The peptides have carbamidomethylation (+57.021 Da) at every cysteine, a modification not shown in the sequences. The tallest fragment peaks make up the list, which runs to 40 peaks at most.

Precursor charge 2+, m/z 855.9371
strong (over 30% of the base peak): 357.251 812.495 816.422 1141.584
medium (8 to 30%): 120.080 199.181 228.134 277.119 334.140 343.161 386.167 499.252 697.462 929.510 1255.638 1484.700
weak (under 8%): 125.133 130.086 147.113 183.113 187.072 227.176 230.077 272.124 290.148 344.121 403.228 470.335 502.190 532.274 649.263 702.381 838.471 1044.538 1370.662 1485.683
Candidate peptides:
1) LLNDNPDINGLEIRD, 99%
Modified residues: none | Precursor mass error: +0.7 ppm | Share of listed intensity explained: 52% | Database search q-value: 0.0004 | Source protein: Phospholipase B-like (LOC113499113, A0A7E5W3S0) | Organism: Trichoplusia ni | Precursor neutral mass: 1709.860 Da | Residues the ladder does not order: G10-L11, R14-D15
Peaks accounted for: y2 = 290.148, y3 = 403.228, y4 = 532.274, y6 = 702.381, y7 = 816.422, y8 = 929.510, y9 = 1044.538, y10 = 1141.584, y11 = 1255.638, y12 = 1370.662, y13 = 1484.700, b2 = 227.176, a2 = 199.181, LN internal = 228.134, ND internal = 230.077, LND internal = 343.161, NDN internal = 344.121

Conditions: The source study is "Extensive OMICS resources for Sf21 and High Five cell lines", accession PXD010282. Organisms in this study: Spodoptera frugiperda and Trichoplusia ni. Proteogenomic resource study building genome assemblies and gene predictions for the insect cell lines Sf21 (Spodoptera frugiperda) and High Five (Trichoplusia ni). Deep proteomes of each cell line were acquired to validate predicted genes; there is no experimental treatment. Conditions of this sample: strain: High Five; material: cells; extract: tryptic peptides, high pH reversed-phase prefractionated; method: MaxQuant Andromeda peak list, HCD FTMS. Proteolysis: trypsin. Note that fragments of known charge are reported as if singly charged.